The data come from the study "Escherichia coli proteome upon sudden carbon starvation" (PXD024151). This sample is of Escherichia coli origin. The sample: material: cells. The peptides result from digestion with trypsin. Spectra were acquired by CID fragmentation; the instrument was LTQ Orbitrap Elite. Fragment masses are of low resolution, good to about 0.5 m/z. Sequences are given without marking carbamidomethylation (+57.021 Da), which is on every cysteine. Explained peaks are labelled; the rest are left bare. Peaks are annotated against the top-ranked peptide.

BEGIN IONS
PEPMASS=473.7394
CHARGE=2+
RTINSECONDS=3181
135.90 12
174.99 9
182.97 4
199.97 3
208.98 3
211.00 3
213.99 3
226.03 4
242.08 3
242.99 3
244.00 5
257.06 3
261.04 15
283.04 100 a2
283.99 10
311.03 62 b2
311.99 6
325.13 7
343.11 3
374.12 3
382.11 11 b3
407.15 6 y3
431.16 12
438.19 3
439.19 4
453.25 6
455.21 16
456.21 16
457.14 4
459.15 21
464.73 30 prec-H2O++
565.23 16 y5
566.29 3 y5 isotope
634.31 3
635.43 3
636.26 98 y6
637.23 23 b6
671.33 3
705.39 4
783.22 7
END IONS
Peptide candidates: {"YFASAPYK": 0.98}
PTMs: none; Monoisotopic mass: 945.4596 Da; Precursor error: +4.9 ppm; Matched intensity: 63%; Cleavages seen: 4 of 7; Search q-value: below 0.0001; Neutral mass: 945.464 Da; Residues whose order the peaks leave open: Y1-F2, S4-A5, Y7-K8